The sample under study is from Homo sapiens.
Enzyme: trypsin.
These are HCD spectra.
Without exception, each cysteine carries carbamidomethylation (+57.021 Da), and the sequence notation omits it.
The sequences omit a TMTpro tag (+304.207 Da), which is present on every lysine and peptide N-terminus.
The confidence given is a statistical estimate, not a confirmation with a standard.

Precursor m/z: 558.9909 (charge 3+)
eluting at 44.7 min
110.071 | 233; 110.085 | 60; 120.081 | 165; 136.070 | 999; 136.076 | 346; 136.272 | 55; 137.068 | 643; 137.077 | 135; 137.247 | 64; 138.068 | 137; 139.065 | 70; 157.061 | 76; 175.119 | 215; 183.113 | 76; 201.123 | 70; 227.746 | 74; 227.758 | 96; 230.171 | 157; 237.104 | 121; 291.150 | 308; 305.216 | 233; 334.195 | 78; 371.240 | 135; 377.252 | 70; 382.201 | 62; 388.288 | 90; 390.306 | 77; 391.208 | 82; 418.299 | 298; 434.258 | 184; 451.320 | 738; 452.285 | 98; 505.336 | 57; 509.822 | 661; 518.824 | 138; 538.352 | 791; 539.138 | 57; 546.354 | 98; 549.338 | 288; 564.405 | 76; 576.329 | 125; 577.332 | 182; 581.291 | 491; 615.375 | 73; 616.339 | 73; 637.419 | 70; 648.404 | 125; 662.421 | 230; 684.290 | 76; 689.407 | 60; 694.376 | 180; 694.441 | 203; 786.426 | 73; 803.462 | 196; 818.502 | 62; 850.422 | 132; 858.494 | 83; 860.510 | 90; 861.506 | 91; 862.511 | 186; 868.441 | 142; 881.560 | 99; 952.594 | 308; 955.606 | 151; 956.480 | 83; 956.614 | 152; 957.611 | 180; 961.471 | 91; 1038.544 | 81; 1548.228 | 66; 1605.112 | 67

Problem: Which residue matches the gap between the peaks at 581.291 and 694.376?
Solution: Measured gap 113.085 versus residue mass 113.084: a match to leucine or isoleucine (L/I).

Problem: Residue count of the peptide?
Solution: 10 residues.

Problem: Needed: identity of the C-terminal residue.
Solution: K = lysine.

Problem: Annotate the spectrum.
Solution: 451.320 [y1]; 538.352 [y2]; 637.419 [y3]; 694.441 [y4]; 434.258 [b1]; 581.291 [b2]; 694.376 [b3]; 868.441 [b5]; 1038.544 [b7]; 850.422 [b5-H2O]; 305.216 [intact tag]

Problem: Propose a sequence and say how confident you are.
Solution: EM(ox)ISSLGVSK - 99%

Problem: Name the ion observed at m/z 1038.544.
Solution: m/z 1038.544 represents b7, namely the first 7 residues (EMISSLG), charge 1+.